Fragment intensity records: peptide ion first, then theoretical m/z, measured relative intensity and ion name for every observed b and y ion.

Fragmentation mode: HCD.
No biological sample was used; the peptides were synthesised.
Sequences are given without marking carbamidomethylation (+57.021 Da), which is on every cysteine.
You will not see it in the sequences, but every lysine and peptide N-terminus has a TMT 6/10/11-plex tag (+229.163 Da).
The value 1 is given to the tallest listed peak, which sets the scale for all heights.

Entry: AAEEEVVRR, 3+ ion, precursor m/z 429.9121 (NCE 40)
```
[166.114:0.030] (y2²⁺)
[175.119:1.000] (y1)
[215.648:0.050] (y3²⁺)
[265.182:0.530] (y4²⁺)
[301.207:0.250] (b1)
[329.703:0.380] (y5²⁺)
[331.220:0.100] (y2)
[372.244:0.620] (b2)
[394.225:0.330] (y6²⁺)
[458.746:0.060] (y7²⁺)
[494.265:0.200] (y8²⁺)
[501.287:0.820] (b3)
[529.357:0.070] (y4)
[557.309:0.160] (b8²⁺)
[630.330:0.510] (b4)
[658.399:0.050] (y5)
[759.372:0.340] (b5)
[787.442:0.030] (y6)
[858.441:0.070] (b6)
[916.485:0.020] (y7)
[957.509:0.020] (b7)
```

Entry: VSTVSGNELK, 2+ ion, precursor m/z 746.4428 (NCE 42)
```
[329.239:0.560] (b1)
[376.276:1.000] (y1)
[416.271:0.330] (b2)
[489.360:0.320] (y2)
[517.318:0.440] (b3)
[616.387:0.220] (b4)
[618.402:0.100] (y3)
[703.419:0.150] (b5)
[732.445:0.060] (y4)
[760.440:0.070] (b6)
[789.467:0.160] (y5)
[874.483:0.160] (b7)
[876.499:0.260] (y6)
[975.567:0.160] (y7)
[1003.526:0.170] (b8)
[1076.615:0.070] (y8)
[1116.610:0.050] (b9)
[1163.647:0.140] (y9)
```

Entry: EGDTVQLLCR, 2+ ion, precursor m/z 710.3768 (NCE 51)
```
[175.119:0.330] (y1)
[335.150:0.070] (y2)
[345.192:0.020] (y5²⁺)
[359.213:0.230] (b1)
[416.234:0.090] (b2)
[448.234:0.030] (y3)
[531.261:1.000] (b3)
[561.318:0.040] (y4)
[632.309:0.570] (b4)
[689.376:0.020] (y5)
[731.377:0.150] (b5)
[859.436:0.100] (b6)
[889.492:0.040] (y7)
```

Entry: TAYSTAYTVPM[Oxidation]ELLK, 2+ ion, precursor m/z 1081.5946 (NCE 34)
```
[331.218:0.383] (b1)
[376.276:1.000] (y1)
[402.255:0.533] (b2)
[489.360:0.383] (y2)
[565.318:0.600] (b3)
[602.444:0.333] (y3)
[652.350:0.383] (b4)
[731.486:0.167] (y4)
[753.398:0.433] (b5)
[824.435:0.750] (b6)
[975.575:0.567] (y6)
[987.498:0.600] (b7)
[1074.643:0.117] (y7)
[1088.546:0.617] (b8)
[1175.691:0.050] (y8)
[1187.615:0.483] (b9)
[1338.754:0.050] (y9)
[1597.871:0.033] (y12)
```

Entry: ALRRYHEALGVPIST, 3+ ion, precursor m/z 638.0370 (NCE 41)
```
[120.066:0.210] (y1)
[207.098:0.160] (y2)
[301.207:0.030] (b1)
[414.291:0.020] (b2)
[417.234:0.040] (y4)
[513.812:0.050] (b6²⁺)
[578.333:0.140] (b7²⁺)
[613.851:0.100] (b8²⁺)
[670.393:0.100] (b9²⁺)
[698.904:1.000] (b10²⁺)
[748.438:0.270] (b11²⁺)
[796.965:0.100] (b12²⁺)
[853.507:0.020] (b13²⁺)
```

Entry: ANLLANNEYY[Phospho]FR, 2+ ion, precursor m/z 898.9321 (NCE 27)
```
[175.119:0.600] (y1)
[301.207:0.630] (b1)
[322.187:0.160] (y2)
[415.250:0.520] (b2)
[528.334:0.760] (b3)
[565.217:0.160] (y3)
[641.418:1.000] (b4)
[712.456:0.540] (b5)
[728.280:0.450] (y4)
[826.498:0.200] (b6)
[857.323:0.080] (y5)
[940.541:0.160] (b7)
[971.366:0.190] (y6)
[1069.584:0.360] (b8)
[1085.409:0.270] (y7)
[1156.446:0.460] (y8)
[1232.647:0.120] (b9)
[1269.530:0.280] (y9)
[1382.614:0.100] (y10)
[1475.677:0.070] (b10)
[1496.657:0.160] (y11)
[1622.745:0.130] (b11)
```

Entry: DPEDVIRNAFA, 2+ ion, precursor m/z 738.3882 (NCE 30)
```
[237.123:0.040] (y2)
[308.160:0.010] (y3)
[345.197:1.000] (b1)
[346.198:0.080] (y6²⁺)
[527.790:0.140] (b7²⁺)
[566.293:0.020] (y10²⁺)
[571.292:0.070] (b3)
[578.305:0.030] (y5)
[584.812:0.080] (b8²⁺)
[620.330:0.110] (b9²⁺)
[686.319:0.410] (b4)
[691.389:0.030] (y6)
[693.864:0.160] (b10²⁺)
[785.388:0.120] (b5)
[790.457:0.370] (y7)
[898.472:0.060] (b6)
[905.484:0.060] (y8)
[1034.526:0.010] (y9)
[1131.579:0.650] (y10)
```

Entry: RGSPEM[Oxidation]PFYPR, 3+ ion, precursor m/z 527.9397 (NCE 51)
```
[175.119:0.983] (y1)
[193.639:0.271] (b1²⁺)
[265.666:0.390] (b3²⁺)
[272.172:0.695] (y2)
[314.192:0.153] (b4²⁺)
[340.182:0.051] (y5²⁺)
[378.714:1.000] (b5²⁺)
[386.271:0.169] (b1)
[435.235:0.356] (y3)
[443.293:0.068] (b2)
[452.231:0.068] (b6²⁺)
[530.325:0.119] (b3)
[582.303:0.508] (y4)
[627.378:0.068] (b4)
[679.356:0.610] (y5)
[756.420:0.525] (b5)
```

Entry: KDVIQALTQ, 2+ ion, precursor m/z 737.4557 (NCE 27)
```
[147.076:0.080] (y1)
[248.124:0.200] (y2)
[361.208:0.030] (y3)
[432.245:0.020] (y4)
[457.807:0.050] (b4²⁺)
[521.837:0.170] (b5²⁺)
[557.355:0.450] (b6²⁺)
[560.304:0.020] (y5)
[587.428:0.010] (b1)
[613.897:1.000] (b7²⁺)
[664.421:0.950] (b8²⁺)
[702.455:0.040] (b2)
[801.523:0.020] (b3)
[914.608:0.050] (b4)
[1042.666:0.050] (b5)
[1113.703:0.060] (b6)
[1226.787:0.090] (b7)
[1327.835:0.020] (b8)
```

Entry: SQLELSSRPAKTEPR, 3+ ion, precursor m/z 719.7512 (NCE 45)
```
[175.119:0.530] (y1)
[272.172:1.000] (y2)
[317.202:0.180] (b1)
[401.214:0.020] (y3)
[445.261:0.260] (b2)
[514.309:0.030] (y7²⁺)
[558.345:0.180] (b3)
[565.822:0.020] (b8²⁺)
[614.348:0.010] (b9²⁺)
[635.875:0.020] (y9²⁺)
[687.387:0.340] (b4)
[735.933:0.020] (y11²⁺)
[800.472:0.090] (b5)
[859.520:0.020] (y5)
[887.504:0.050] (b6)
[921.026:0.020] (y14²⁺)
[930.557:0.020] (y6)
[943.541:0.020] (b13²⁺)
[974.536:0.040] (b7)
[1027.610:0.180] (y7)
[1298.727:0.030] (b10)
```

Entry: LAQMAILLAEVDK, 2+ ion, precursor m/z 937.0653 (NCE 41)
```
[343.254:0.640] (b1)
[376.276:0.960] (y1)
[414.291:0.560] (b2)
[491.303:0.250] (y2)
[542.350:0.880] (b3)
[590.371:0.220] (y3)
[673.390:0.690] (b4)
[719.414:0.150] (y4)
[744.428:1.000] (b5)
[790.451:0.260] (y5)
[857.512:0.620] (b6)
[903.535:0.170] (y6)
[970.596:0.360] (b7)
[1016.619:0.150] (y7)
[1083.680:0.120] (b8)
[1129.703:0.060] (y8)
[1154.717:0.060] (b9)
[1200.740:0.050] (y9)
[1283.760:0.030] (b10)
[1331.781:0.030] (y10)
[1459.839:0.010] (y11)
[1497.855:0.010] (b12)
[1530.876:0.020] (y12)
```